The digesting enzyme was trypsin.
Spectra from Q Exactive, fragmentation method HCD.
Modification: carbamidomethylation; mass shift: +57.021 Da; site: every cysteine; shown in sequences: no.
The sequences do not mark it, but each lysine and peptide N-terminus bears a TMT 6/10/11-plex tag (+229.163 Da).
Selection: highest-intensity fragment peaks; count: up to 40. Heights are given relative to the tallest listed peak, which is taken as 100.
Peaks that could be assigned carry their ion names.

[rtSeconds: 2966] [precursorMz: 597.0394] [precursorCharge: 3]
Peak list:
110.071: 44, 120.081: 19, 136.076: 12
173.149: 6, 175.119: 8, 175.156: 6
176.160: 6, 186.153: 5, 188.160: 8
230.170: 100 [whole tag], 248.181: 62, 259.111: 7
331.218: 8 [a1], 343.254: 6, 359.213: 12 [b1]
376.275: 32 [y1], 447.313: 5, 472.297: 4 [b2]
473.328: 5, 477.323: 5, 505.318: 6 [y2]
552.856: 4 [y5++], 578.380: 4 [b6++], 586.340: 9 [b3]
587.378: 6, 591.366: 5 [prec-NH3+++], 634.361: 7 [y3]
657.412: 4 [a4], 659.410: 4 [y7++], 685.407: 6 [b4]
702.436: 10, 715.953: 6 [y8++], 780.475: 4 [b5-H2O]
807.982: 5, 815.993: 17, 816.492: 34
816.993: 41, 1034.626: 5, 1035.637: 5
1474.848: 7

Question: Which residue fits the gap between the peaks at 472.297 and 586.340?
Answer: The residue matching the gap of 114.043 is asparagine (N), residue mass 114.043.

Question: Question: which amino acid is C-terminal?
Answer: That is lysine (K).

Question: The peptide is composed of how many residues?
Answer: Its length is 9 residues.

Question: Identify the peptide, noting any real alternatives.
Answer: ELNVLKEEK (prob. 0.99)

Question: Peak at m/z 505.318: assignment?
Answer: Identity of m/z 505.318: y2 - the last 2 residues (EK), charge 1+.

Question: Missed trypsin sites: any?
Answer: 1 left uncut: after K6.

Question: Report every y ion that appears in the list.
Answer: y1, y2, y3, y5, y7 and y8.